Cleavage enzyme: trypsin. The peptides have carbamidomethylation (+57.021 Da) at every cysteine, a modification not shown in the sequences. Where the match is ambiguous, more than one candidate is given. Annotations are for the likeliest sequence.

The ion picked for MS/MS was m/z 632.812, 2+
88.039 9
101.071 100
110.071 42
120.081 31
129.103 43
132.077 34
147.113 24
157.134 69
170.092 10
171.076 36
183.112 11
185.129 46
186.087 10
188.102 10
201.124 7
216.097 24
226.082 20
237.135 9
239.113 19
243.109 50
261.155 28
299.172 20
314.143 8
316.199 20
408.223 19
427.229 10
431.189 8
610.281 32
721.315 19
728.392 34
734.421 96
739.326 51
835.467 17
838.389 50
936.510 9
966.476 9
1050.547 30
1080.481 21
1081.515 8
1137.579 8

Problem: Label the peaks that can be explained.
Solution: 147.113 y1 +K, 261.155 y2 +N, 408.223 y3 +F, 610.281 y5 +SD, 739.326 y6 +E, 838.389 y7 +V, 1080.481 y9 +NQ, 185.129 b2 +LA, 299.172 b3 +N, 427.229 b4 +Q, 129.103 y1-H2O, 721.315 y6-H2O, 157.134 a2, 88.039 immonium D, 101.071 immonium Q, 120.081 immonium F

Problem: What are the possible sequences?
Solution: LANQVESDFNK (confidence 0.99)

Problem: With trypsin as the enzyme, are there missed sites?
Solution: None.

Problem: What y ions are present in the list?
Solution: y1, y2, y3, y5, y6, y7 and y9.

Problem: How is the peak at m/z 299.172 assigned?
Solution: The annotation at m/z 299.172 is b3, which stands for the first 3 residues (LAN), charge 1+.

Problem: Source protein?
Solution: HopQ (hopQ, Q3KRW3, Helicobacter pylori), residues 360 to 370 (other genes whose proteins hold it: 22).